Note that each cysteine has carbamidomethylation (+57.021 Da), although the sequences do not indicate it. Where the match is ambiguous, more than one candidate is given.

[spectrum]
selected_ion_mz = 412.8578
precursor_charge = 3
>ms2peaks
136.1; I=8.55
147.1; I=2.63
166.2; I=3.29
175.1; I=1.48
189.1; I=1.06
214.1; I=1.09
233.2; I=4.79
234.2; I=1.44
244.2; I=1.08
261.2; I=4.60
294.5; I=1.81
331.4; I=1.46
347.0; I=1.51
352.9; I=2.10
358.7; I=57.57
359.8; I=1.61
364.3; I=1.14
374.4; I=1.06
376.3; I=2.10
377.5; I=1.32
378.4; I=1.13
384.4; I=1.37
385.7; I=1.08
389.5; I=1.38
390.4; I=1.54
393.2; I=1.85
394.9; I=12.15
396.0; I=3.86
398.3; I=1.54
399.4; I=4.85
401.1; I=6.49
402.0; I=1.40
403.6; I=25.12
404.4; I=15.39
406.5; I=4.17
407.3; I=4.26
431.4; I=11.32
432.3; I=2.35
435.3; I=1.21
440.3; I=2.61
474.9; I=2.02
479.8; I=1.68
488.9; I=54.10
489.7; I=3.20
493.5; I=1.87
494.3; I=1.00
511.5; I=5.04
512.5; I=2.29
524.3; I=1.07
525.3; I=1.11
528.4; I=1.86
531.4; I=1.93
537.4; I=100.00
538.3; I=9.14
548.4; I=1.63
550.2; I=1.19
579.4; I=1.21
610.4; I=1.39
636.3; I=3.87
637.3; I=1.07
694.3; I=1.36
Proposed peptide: YPDGSEQERR (0.99)
Modifications: none
Calculated mass: 1235.5531 Da
Precursor error: -1.2 ppm
Intensity explained: 61%
Precursor neutral mass: 1235.552 Da
Ions assigned: 136.1 [immonium Y], 166.2 [y(2)++], 233.2 [a(2)], 261.2 [b(2)], 358.7 [y(9)+++], 376.3 [b(3)], 431.4 [y(7)++], 488.9 [y(8)++], 537.4 [y(9)++]

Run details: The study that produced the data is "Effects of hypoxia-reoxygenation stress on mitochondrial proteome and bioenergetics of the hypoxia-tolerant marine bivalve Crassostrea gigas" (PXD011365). The sample analysed here came from Magallana gigas. The sample: material: gill mitochondria; extract: phosphoprotein-enriched mitochondrial proteins. Protease used: trypsin. Fragment masses are of low resolution, good to about 0.5 m/z.